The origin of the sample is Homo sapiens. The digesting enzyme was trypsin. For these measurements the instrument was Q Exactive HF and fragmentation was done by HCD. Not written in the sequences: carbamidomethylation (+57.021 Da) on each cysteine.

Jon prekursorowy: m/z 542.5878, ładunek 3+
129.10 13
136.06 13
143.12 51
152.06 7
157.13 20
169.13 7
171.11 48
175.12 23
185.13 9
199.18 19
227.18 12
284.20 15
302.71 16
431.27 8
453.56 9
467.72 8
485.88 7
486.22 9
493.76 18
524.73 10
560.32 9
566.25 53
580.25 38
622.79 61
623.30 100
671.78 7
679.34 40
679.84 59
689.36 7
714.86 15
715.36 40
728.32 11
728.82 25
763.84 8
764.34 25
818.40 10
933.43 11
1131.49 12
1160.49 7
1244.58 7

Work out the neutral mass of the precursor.
1624.742 Da = 3 × (m/z − 1.00728).

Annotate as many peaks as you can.
143.12  a2+
157.13  int. AI-CO
171.11  b2+
175.12  y1+
185.13  int. AI
199.18  int. IL-CO
227.18  int. IL
284.20  b3+
431.27  y3+
485.88  y11+++
486.22  y11+++ isotope
524.73  y8++
560.32  y4+
566.25  y9-H3PO4++
622.79  y10-H3PO4++
671.78  y10++
679.34  y11-H3PO4++
679.84  y11-H3PO4++ isotope
689.36  y5+
714.86  y12-H3PO4++
728.32  y11++
763.84  y12++
818.40  y6+
933.43  y7+
1131.49  y9-H3PO4+
1244.58  y10-H3PO4+

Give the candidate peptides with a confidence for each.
{"VAILT(+79.97)DDEEEQKR": "confident"}